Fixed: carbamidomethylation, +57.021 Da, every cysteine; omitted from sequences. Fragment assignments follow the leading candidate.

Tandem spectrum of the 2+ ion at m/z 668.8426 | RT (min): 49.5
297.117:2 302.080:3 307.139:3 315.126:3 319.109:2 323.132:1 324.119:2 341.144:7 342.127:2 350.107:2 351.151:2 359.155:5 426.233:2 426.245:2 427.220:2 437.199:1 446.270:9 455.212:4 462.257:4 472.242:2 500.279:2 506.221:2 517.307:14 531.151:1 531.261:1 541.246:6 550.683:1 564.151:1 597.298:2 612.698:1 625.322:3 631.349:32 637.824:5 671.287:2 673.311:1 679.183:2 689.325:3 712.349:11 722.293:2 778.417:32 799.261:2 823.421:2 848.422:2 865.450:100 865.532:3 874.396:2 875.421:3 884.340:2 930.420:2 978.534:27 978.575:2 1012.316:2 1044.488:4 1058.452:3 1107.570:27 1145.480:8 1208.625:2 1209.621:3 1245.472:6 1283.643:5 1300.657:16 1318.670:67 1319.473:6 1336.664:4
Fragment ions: 446.270 y4, 517.307 y5, 631.349 y6, 778.417 y7, 865.450 y8, 978.534 y9, 1107.570 y10, 1208.625 y11, 359.155 b3, 472.242 b4, 500.279 y5-NH3, 848.422 y8-NH3, 341.144 b3-H2O, 342.127 b3-NH3, 455.212 b4-NH3, 874.396 b8-NH3, 930.420 b9-H2O, 1044.488 b10-NH3, 1209.621 y11 isotope
Candidate sequences:
  QTEISFNAGLTR, 99%
PTMs: none; Precursor mass error: -5.7 ppm; Intensity explained: 57%; Bonds covered: 8 of 11; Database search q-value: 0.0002

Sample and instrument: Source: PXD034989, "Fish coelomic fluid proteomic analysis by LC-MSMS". Digested with trypsin. Source instrument: timsTOF Pro.